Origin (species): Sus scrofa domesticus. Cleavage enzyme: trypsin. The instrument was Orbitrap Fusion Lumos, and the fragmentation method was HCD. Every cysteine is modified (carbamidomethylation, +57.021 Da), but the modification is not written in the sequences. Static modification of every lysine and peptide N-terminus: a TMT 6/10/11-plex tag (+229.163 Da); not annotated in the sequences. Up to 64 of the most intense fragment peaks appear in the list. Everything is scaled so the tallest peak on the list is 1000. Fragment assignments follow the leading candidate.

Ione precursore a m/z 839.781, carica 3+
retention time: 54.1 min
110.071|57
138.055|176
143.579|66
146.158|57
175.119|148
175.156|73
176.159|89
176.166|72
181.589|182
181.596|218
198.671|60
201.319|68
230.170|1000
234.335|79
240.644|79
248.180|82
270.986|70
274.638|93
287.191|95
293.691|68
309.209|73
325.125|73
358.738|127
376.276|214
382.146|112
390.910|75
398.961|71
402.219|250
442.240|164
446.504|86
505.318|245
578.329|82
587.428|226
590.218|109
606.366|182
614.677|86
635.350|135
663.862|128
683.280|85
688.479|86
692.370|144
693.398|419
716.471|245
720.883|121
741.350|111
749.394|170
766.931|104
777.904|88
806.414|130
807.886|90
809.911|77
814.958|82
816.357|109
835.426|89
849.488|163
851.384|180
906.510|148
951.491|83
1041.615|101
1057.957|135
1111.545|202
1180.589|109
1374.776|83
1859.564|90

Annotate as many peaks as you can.
  376.276 y1 +K
  505.318 y2 +E
  606.366 y3 +T
  693.398 y4 +S
  849.488 y6 +GV
  906.510 y7 +G
  587.428 b1 +K
  716.471 b2 +E
  358.738 b2++
  1041.615 b7
  578.329 b9++ +GG
  635.350 b11++ +GG
  663.862 b12++ +G
  692.370 b13++ +G
  720.883 b14++ +G
  749.394 b15++ +G
  777.904 b16++ +G
  806.414 b17++ +G
  688.479 a2
  230.170 whole tag

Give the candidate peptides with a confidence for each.
KEPGGGGGGGGGGGGGGGGVSTEK
ID confidence: 99%